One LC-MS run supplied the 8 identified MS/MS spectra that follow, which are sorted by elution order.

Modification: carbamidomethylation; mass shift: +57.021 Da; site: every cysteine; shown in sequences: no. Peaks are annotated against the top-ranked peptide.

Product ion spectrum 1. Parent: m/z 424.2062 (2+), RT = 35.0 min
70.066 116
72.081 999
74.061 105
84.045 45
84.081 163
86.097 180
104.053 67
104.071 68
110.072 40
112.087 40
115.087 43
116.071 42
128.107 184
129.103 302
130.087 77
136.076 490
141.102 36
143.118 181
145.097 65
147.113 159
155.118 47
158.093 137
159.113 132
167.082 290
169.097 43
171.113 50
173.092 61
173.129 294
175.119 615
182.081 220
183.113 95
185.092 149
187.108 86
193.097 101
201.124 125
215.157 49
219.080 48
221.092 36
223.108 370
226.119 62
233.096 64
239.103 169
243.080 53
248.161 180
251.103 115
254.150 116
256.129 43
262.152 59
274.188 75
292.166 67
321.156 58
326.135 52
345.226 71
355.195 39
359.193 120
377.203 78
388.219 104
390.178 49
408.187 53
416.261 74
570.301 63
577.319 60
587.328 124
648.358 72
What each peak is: 175.119 = y1, 274.188 = y2, 345.226 = y3, 416.261 = y4, 587.328 = y6, 158.093 = y1-NH3, 570.301 = y6-NH3, 243.080 = b2-H2O, 233.096 = a2, 72.081 = immonium V, 84.045 = immonium E-H2O, 104.053 = immonium M, 112.087 = immonium R-NH3
Peptide matches:
  EMGNAAVR [high]
PTMs: none | Theoretical neutral mass: 846.4018 Da | Precursor mass error: -4.6 ppm | Backbone bonds with an ion: 5 of 7 | Order not fixed by the main ion series: E1-M2, G3-N4

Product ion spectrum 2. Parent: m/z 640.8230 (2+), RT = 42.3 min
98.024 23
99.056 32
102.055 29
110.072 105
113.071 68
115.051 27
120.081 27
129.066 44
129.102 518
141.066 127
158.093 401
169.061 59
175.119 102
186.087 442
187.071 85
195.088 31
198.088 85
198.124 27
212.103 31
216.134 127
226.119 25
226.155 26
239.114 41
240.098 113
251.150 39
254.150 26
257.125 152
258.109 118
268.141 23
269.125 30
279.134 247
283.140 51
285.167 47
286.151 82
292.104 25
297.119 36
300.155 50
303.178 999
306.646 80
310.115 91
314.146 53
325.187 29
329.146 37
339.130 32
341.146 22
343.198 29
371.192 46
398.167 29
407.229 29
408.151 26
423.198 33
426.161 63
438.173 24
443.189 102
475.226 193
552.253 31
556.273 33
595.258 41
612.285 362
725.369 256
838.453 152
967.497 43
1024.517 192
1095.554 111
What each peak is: 175.119 = y1, 303.178 = y2, 475.226 = y4, 612.285 = y5, 725.369 = y6, 838.453 = y7, 967.497 = y8, 1024.517 = y9, 1095.554 = y10, 186.087 = b2, 257.125 = b3, 314.146 = b4, 443.189 = b5, 556.273 = b6, 285.167 = y2-H2O, 286.151 = y2-NH3, 595.258 = y5-NH3, 169.061 = b2-NH3, 239.114 = b3-H2O, 240.098 = b3-NH3, 297.119 = b4-NH3, 426.161 = b5-NH3, 158.093 = a2, 129.066 = AG internal, 187.071 = GE internal, 195.088 = HG internal, 251.150 = IH internal, 258.109 = AGE internal, 300.155 = GEI internal, 310.115 = HGD internal, 329.146 = AAGE internal, 371.192 = AGEI internal, 423.198 = IHGD internal, 438.173 = HGDQ internal, 102.055 = immonium E, 110.072 = immonium H
Peptide matches:
  NAAGEIIHGDQR [high]
PTMs: none | Theoretical neutral mass: 1279.6269 Da | Precursor mass error: +3.5 ppm | Backbone bonds with an ion: 9 of 11 | From protein: PTS system glucose-specific EIICBA component (ptsG, Q99X32) | Taxon: Staphylococcus aureus | Order not fixed by the main ion series: N1-A2, G9-D10

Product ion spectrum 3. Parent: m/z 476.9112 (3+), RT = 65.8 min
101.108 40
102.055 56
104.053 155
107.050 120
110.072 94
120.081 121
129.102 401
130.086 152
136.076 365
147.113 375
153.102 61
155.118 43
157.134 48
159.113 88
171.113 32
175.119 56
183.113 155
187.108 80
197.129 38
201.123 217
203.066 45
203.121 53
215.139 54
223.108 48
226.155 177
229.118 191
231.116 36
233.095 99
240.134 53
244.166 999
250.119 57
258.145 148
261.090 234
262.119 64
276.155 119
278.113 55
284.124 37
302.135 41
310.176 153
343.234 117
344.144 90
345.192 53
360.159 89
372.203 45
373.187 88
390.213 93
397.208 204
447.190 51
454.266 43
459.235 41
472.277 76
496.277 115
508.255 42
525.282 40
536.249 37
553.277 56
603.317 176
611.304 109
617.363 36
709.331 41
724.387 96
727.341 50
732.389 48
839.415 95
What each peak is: 147.113 = y1, 244.166 = y2, 343.234 = y3, 472.277 = y4, 603.317 = y5, 390.213 = b3, 553.277 = b4, 727.341 = b6, 129.102 = y1-H2O, 130.086 = y1-NH3, 226.155 = y2-H2O, 454.266 = y4-H2O, 372.203 = b3-H2O, 373.187 = b3-NH3, 536.249 = b4-NH3, 709.331 = b6-H2O, 101.108 = a1, 525.282 = a4, 159.113 = SV-CO internal, 187.108 = SV internal, 197.129 = VP internal, 201.123 = EV-CO internal, 203.121 = VM-CO internal, 229.118 = EV internal, 231.116 = VM internal, 233.095 = ME-CO internal, 250.119 = NY-CO internal, 261.090 = ME internal, 262.119 = FN internal, 278.113 = NY internal, 360.159 = VME internal, 447.190 = SVME internal, 102.055 = immonium E, 104.053 = immonium M, 120.081 = immonium F, 136.076 = immonium Y
Peptide matches:
  KFNYSSVMEVPK [high]
PTMs: none | Theoretical neutral mass: 1427.7119 Da | Precursor mass error: -0.1 ppm | Backbone bonds with an ion: 8 of 11 | From protein: Large ribosomal subunit protein uL5 (rplE, Q99S33) | Taxon: Staphylococcus aureus | Order not fixed by the main ion series: K1-N3

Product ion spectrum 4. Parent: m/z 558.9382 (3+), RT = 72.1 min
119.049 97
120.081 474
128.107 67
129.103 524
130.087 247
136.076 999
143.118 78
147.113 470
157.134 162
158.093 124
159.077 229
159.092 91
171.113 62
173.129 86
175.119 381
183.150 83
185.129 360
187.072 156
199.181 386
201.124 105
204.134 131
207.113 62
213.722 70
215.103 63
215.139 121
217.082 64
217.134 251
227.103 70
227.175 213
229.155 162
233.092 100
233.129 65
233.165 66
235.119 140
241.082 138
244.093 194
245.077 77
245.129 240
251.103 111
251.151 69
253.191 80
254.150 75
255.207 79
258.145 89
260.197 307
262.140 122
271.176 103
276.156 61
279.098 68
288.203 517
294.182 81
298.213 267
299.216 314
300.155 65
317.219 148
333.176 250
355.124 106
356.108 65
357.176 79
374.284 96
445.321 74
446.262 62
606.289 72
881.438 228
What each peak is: 147.113 = y1, 276.156 = y2, 881.438 = y7, 279.098 = b2, 129.103 = y1-H2O, 130.087 = y1-NH3, 258.145 = y2-H2O, 251.103 = a2, 606.289 = PHEIE internal, 120.081 = immonium F, 136.076 = immonium Y
Peptide matches:
  YDGTPFLPHEIEEK [fairly high]
PTMs: none | Theoretical neutral mass: 1673.7937 Da | Precursor mass error: -0.6 ppm | Backbone bonds with an ion: 4 of 13 | Order not fixed by the main ion series: Y1-D2, G3-L7, P8-E12

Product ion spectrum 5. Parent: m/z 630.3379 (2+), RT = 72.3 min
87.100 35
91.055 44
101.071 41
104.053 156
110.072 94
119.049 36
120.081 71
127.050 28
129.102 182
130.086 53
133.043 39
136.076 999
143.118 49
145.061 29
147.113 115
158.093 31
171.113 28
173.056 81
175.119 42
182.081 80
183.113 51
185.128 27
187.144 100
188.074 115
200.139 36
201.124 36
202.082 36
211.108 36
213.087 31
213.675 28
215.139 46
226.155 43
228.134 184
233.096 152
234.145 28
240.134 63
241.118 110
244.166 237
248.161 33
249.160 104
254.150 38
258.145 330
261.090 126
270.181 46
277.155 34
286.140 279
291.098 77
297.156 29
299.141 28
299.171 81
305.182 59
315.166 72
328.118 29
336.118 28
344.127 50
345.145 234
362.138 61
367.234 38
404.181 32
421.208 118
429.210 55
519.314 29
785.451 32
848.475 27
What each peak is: 147.113 = y1, 244.166 = y2, 785.451 = y7, 261.090 = b2, 362.138 = b3, 129.102 = y1-H2O, 130.086 = y1-NH3, 226.155 = y2-H2O, 344.127 = b3-H2O, 233.096 = a2, 104.053 = immonium M
Peptide matches:
  METLNSINIPK [high]
PTMs: none | Theoretical neutral mass: 1258.6591 Da | Precursor mass error: +1.7 ppm | Backbone bonds with an ion: 5 of 10 | Order not fixed by the main ion series: M1-E2, N5-I9

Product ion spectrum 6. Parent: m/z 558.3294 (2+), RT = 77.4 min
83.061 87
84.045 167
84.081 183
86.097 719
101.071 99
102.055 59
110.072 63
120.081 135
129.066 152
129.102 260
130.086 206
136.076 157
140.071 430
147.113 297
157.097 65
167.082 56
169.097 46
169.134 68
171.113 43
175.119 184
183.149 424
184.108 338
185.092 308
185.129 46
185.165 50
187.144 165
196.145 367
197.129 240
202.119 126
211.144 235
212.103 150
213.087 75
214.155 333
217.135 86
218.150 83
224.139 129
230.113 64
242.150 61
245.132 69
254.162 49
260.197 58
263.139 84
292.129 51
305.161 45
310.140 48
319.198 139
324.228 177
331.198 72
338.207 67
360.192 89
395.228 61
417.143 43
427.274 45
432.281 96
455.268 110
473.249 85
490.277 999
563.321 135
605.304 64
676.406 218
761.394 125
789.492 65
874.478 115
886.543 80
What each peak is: 147.113 = y1, 218.150 = y2, 319.198 = y3, 432.281 = y4, 563.321 = y5, 676.406 = y6, 789.492 = y7, 886.543 = y8, 230.113 = b2, 129.102 = y1-H2O, 130.086 = y1-NH3, 212.103 = b2-H2O, 213.087 = b2-NH3, 310.140 = b3-NH3, 101.071 = a1, 202.119 = a2, 324.228 = PII internal, 455.268 = PIIM internal, 84.045 = immonium Q-NH3, 84.081 = immonium K-NH3, 86.097 = immonium L/I
Peptide matches:
  QTPIIMLTAK [high]
PTMs: none | Theoretical neutral mass: 1114.6420 Da | Precursor mass error: +2.0 ppm | Backbone bonds with an ion: 8 of 9 | Order not fixed by the main ion series: Q1-T2

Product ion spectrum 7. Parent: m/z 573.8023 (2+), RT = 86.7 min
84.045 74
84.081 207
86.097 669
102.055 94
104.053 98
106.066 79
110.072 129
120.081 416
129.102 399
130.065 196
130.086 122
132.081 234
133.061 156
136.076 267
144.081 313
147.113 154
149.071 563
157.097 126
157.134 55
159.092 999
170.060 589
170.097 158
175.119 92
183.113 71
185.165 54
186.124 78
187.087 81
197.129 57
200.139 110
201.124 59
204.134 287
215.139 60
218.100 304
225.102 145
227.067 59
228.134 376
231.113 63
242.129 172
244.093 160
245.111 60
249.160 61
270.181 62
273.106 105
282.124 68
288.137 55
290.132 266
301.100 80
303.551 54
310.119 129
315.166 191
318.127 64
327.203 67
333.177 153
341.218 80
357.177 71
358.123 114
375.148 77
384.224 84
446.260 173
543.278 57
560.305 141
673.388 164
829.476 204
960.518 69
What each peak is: 147.113 = y1, 204.134 = y2, 333.177 = y3, 446.260 = y4, 560.305 = y5, 673.388 = y6, 829.476 = y8, 960.518 = y9, 318.127 = b2, 375.148 = b3, 129.102 = y1-H2O, 130.086 = y1-NH3, 186.124 = y2-H2O, 315.166 = y3-H2O, 543.278 = y5-NH3, 290.132 = a2, 270.181 = GVL internal, 288.137 = MGV internal, 327.203 = VLN internal, 341.218 = LNL internal, 357.177 = NLE internal, 384.224 = GVLN internal, 84.045 = immonium E-H2O, 84.081 = immonium K-NH3, 86.097 = immonium L/I, 102.055 = immonium E, 104.053 = immonium M, 159.092 = immonium W
Peptide matches:
  WMGVLNLEGK [high]
PTMs: none | Theoretical neutral mass: 1145.5903 Da | Precursor mass error: -0.2 ppm | Backbone bonds with an ion: 9 of 9 | From protein: Aminoacyltransferase FemB (femB, P0A0A8) | Taxon: Staphylococcus aureus | Order not fixed by the main ion series: none

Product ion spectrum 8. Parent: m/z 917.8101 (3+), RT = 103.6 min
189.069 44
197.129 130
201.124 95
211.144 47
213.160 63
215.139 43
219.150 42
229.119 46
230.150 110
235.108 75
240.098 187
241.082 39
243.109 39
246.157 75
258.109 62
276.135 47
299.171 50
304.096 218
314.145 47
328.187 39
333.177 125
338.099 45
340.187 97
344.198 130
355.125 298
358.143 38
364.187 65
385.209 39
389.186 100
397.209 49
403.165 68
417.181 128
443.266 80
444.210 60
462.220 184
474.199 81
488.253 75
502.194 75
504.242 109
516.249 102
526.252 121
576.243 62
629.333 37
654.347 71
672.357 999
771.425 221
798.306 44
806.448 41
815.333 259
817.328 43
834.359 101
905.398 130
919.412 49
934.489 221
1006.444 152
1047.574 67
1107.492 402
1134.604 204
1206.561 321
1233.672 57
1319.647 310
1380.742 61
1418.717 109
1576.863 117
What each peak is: 333.177 = y3, 462.220 = y4, 672.357 = y6, 771.425 = y7, 934.489 = y8, 1047.574 = y9, 1134.604 = y10, 1233.672 = y11, 1380.742 = y12, 1576.863 = y14, 258.109 = b2, 444.210 = y4-H2O, 654.347 = y6-H2O, 240.098 = b2-H2O, 241.082 = b2-NH3, 355.125 = b3-H2O, 502.194 = b4-H2O, 815.333 = b7-H2O, 197.129 = PV internal, 201.124 = SL internal, 211.144 = PI internal, 215.139 = IT internal, 230.150 = TK internal, 243.109 = QN internal, 276.135 = FQ internal, 299.171 = NAI internal, 314.145 = QNA internal, 340.187 = PIE internal, 344.198 = PVF internal, 364.187 = SLY internal, 397.209 = PIEG internal, 443.266 = PVFV internal, 526.252 = PIEGE internal
Peptide matches:
  EQDFQNAITKPVFVSLYVPIEGEK [fairly high]
PTMs: none | Theoretical neutral mass: 2750.4167 Da | Precursor mass error: -3.0 ppm | Backbone bonds with an ion: 11 of 23 | From protein: Ribosome maturation factor RimP (rimP, P67220) | Taxon: Staphylococcus aureus | Order not fixed by the main ion series: E1-Q2, D3-K10, P11-V12, P19-I20, G22-K24
Further peaks fit a co-eluting peptide: GMDIVIVTTANTDEEAR/2 at m/z 917.94, with 189.069 = b2, 246.157 = y2, 304.096 = b3, 417.181 = b4, 504.242 = y4, 516.249 = b5, 629.333 = b6, 834.359 = y7, 905.398 = y8, 1006.444 = y9, 1107.492 = y10, 1206.561 = y11, 1319.647 = y12, 1418.717 = y13

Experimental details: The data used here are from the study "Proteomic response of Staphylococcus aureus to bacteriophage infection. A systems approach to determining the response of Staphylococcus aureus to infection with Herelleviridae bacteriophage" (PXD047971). Sampled organism(s): Staphylococcus aureus. Conditions of this sample: strain: SA191REV (sequence type 239); material: cells; medium: LB. Digestion enzyme: trypsin. MS used: Q Exactive HF.